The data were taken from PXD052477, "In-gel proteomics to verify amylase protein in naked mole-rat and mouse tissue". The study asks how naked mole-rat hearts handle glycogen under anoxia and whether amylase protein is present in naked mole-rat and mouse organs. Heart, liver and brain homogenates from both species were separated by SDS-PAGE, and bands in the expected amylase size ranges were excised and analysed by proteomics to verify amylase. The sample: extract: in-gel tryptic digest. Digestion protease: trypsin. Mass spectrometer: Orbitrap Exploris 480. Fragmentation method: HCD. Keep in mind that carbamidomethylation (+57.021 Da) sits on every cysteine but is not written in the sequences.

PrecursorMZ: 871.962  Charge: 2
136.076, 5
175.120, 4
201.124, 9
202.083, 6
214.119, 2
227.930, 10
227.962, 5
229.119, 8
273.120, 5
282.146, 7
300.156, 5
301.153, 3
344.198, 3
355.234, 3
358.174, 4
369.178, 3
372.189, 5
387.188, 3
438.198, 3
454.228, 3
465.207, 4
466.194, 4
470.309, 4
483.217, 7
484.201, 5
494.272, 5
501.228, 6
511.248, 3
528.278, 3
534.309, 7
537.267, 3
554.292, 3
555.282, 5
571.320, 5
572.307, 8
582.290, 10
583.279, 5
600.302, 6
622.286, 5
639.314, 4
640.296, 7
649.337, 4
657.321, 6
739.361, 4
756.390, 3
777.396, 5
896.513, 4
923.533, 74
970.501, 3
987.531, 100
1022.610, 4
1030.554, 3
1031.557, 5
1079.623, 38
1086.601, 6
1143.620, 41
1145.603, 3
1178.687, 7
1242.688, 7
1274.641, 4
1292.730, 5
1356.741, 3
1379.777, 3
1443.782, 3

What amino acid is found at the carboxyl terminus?
The residue is arginine (R).

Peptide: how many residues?
The peptide is 16 residues long.

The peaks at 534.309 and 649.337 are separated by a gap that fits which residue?
The spacing comes out at 115.028. That corresponds to aspartate (D), residue mass 115.027.

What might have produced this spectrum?
EVASNVGVPLQDLM[+15.9949]VR
Probability correct: 99%
Alternative assignments: nothing close

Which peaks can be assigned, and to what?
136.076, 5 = n/a
175.120, 4 = y1
201.124, 9 = a2
202.083, 6 = internal-SN
214.119, 2 = internal-NV
227.930, 10 = n/a
227.962, 5 = n/a
229.119, 8 = b2
273.120, 5 = internal-ASN
282.146, 7 = b3-H2O
300.156, 5 = b3
301.153, 3 = internal-SNV
344.198, 3 = n/a
355.234, 3 = n/a
358.174, 4 = internal-SNVG
369.178, 3 = b4-H2O
372.189, 5 = internal-VASN
387.188, 3 = b4
438.198, 3 = n/a
454.228, 3 = internal-PLQD
465.207, 4 = n/a
466.194, 4 = n/a
470.309, 4 = y4-CH4SO
483.217, 7 = b5-H2O
484.201, 5 = b5-NH3
494.272, 5 = y8^2
501.228, 6 = b5
511.248, 3 = n/a
528.278, 3 = n/a
534.309, 7 = y4
537.267, 3 = n/a
554.292, 3 = n/a
555.282, 5 = n/a
571.320, 5 = n/a
572.307, 8 = a6
582.290, 10 = b6-H2O
583.279, 5 = b6-NH3
600.302, 6 = b6
622.286, 5 = n/a
639.314, 4 = b7-H2O
640.296, 7 = b7-NH3
649.337, 4 = y5
657.321, 6 = b7
739.361, 4 = b8-NH3
756.390, 3 = b8
777.396, 5 = y6
896.513, 4 = n/a
923.533, 74 = y8-CH4SO
970.501, 3 = y8-NH3
987.531, 100 = y8
1022.610, 4 = n/a
1030.554, 3 = n/a
1031.557, 5 = n/a
1079.623, 38 = y10-CH4SO
1086.601, 6 = y9
1143.620, 41 = y10
1145.603, 3 = n/a
1178.687, 7 = y11-CH4SO
1242.688, 7 = y11
1274.641, 4 = n/a
1292.730, 5 = y12-CH4SO
1356.741, 3 = y12
1379.777, 3 = n/a
1443.782, 3 = y13